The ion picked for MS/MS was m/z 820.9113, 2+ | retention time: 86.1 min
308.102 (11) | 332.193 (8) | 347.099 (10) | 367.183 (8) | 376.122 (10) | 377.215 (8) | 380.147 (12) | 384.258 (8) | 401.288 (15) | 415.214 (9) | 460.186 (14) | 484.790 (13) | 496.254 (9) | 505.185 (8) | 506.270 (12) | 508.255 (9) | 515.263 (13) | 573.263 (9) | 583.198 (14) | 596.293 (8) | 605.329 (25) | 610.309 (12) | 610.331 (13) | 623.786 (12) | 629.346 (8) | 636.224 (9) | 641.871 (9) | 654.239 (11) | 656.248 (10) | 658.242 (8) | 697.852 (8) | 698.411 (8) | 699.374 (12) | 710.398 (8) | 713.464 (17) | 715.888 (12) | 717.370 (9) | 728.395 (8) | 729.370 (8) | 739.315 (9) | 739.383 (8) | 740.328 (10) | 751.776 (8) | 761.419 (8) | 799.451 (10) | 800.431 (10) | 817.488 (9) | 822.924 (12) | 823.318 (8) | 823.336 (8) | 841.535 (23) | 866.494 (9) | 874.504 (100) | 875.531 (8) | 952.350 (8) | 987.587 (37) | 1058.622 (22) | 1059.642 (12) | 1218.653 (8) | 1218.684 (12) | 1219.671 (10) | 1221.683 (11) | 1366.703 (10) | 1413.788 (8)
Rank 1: SGMFC(cam)AIGIVVEMVK
Match confidence: near certain, 99%
Competing matches: none close
PTMs: carbamidomethylation on C5; Molecular formula: C72H121N17O20S3; Mass error: -3.4 ppm; Share of listed intensity explained: 30%; Backbone bonds with an ion: 6 of 14; Protein's organism: Homo sapiens; Observed mass: 1639.808 Da; Residues the ladder does not order: S1-F4, I9-V10, V11-K15
Labelled peaks: 605.329 -> y5; 817.488 -> y7; 874.504 -> y8; 987.587 -> y9; 1058.622 -> y10; 1218.653 -> y11; 583.198 -> b5; 654.239 -> b6; 636.224 -> b6-18

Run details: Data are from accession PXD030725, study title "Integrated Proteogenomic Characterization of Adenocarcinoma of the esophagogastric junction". The sample was sourced from Homo sapiens. Sample details: material: esophagogastric junction tissue. The protease here was trypsin. The peptides were measured on autoflex.